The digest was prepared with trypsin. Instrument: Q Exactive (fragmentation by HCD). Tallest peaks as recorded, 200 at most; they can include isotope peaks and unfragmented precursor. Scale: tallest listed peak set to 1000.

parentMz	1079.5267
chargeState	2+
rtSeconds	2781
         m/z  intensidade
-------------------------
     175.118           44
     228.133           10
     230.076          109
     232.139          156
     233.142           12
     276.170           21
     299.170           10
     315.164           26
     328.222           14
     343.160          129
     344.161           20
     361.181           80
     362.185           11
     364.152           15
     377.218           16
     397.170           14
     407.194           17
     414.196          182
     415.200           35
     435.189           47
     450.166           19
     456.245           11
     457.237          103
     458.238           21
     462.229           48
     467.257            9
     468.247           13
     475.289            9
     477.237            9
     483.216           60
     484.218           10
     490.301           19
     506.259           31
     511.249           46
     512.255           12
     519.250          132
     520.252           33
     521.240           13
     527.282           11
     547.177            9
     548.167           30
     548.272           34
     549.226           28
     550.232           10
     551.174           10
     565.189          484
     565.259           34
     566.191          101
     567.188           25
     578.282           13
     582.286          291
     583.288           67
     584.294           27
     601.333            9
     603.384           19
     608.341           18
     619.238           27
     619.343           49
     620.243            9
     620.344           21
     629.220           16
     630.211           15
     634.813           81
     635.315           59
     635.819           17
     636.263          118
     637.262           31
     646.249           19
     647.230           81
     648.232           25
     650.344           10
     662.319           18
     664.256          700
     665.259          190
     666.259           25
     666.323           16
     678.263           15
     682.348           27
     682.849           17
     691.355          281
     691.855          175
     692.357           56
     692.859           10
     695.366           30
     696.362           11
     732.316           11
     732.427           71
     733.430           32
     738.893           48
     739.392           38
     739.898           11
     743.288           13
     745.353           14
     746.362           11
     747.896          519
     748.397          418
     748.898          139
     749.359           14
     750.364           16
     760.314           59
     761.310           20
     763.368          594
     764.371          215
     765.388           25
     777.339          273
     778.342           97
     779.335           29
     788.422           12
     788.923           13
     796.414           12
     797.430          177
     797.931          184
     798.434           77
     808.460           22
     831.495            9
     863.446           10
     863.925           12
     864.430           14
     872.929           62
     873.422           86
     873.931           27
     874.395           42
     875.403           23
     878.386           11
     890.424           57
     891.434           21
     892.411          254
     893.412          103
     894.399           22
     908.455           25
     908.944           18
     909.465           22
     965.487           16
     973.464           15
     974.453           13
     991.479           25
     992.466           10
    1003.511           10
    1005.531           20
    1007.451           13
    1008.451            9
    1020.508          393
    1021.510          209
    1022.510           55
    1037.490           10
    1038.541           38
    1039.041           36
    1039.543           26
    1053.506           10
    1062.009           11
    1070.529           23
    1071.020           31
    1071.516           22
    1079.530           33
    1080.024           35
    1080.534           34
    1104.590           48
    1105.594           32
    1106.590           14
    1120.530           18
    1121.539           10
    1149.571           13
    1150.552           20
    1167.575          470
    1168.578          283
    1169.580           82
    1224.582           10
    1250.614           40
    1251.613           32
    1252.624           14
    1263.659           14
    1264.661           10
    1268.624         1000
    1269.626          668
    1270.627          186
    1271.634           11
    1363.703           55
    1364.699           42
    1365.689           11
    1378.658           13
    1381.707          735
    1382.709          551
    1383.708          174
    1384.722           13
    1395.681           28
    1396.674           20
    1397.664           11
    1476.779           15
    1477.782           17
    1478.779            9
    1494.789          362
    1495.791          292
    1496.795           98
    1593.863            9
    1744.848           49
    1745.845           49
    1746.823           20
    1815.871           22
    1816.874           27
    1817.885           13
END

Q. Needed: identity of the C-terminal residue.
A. Arginine (R).

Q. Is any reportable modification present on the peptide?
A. Yes, record trioxidation on C5.

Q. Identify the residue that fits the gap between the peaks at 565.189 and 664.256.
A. With a residue mass of 99.068, valine (V) matches the gap of 99.067.

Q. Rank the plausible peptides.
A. DNIAC[+47.9847]VILTFKEPFGTEGR
ID confidence: 90%
Other contenders: nothing close

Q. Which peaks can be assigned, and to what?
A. y1 175.118; internal NI 228.133; b2 230.076; y2 232.139; y2 M+1 233.142; internal FK 276.170; internal NIA 299.170; a3 315.164; internal ILT 328.222; b3 343.160; b3 M+1 344.161; y3 361.181; y3 M+1 362.185; internal C[+47.9847]VI 364.152; internal TFK 377.218; b4-NH3 397.170; b4 414.196; b4 M+1 415.200; internal IAC[+47.9847]V 435.189; internal NIAC[+47.9847] 450.166; y4 462.229; internal ILTF 475.289; internal C[+47.9847]VIL 477.237; internal LTFK 490.301; internal TFKE 506.259; y5 519.250; y5 M+1 520.252; b5-H2O 547.177; b5-NH3 548.167; b5 565.189; b5 M+1 566.191; y11^2 634.813; y11^2 M+1 635.315; y11^2 M+2 635.819; a6 636.263; a6 M+1 637.262; b6-H2O 646.249; b6-NH3 647.230; b6-NH3 M+1 648.232; b6 664.256; b6 M+1 665.259; b6 M+2 666.259; y6 666.323; y12-H2O^2 682.348; y12-H2O^2 M+1 682.849; y12^2 691.355; y12^2 M+1 691.855; y12^2 M+2 692.357; y12^2 M+3 692.859; y13-H2O^2 738.893; y13-H2O^2 M+1 739.392; y13-H2O^2 M+2 739.898; y7-H2O 745.353; y7-H2O M+1 746.362; y13^2 747.896; y13^2 M+1 748.397; y13^2 M+2 748.898; b7-NH3 760.314; y7 763.368; y7 M+1 764.371; b7 777.339; b7 M+1 778.342; y14-H2O^2 788.422; y14-NH3^2 788.923; y14^2 797.430; y14^2 M+1 797.931; y14^2 M+2 798.434; y15-H2O^2 863.925; y15-H2O^2 M+1 864.430; y15^2 872.929; y15^2 M+1 873.422; y15^2 M+2 873.931; y8-H2O 874.395; y8-H2O M+1 875.403; b8 890.424; b8 M+1 891.434; y8 892.411; y8 M+1 893.412; y16^2 908.455; b9-H2O 973.464; b9-NH3 974.453; b9 991.479; b18^2 992.466; y9 1020.508; y9 M+1 1021.510; y9 M+2 1022.510; prec^2 1079.530; prec^2 M+1 1080.024; prec^2 M+2 1080.534; b10-H2O 1120.530; b10-H2O M+1 1121.539; y10-H2O 1149.571; y10-NH3 1150.552; y10 1167.575; y10 M+1 1168.578; y10 M+2 1169.580; y11-H2O 1250.614; y11-H2O M+1 1251.613; y11-H2O M+2 1252.624; y11 1268.624; y11 M+1 1269.626; y11 M+2 1270.627; y11 M+3 1271.634; y12-H2O 1363.703; y12-H2O M+1 1364.699; b12-NH3 1378.658; y12 1381.707; y12 M+1 1382.709; y12 M+2 1383.708; y12 M+3 1384.722; b12 1395.681; b12 M+1 1396.674; y13-H2O 1476.779; y13-H2O M+1 1477.782; y13-H2O M+2 1478.779; y13 1494.789; y13 M+1 1495.791; y13 M+2 1496.795; y14 1593.863; y15 1744.848; y15 M+1 1745.845; y16 1815.871; y16 M+1 1816.874; y16 M+2 1817.885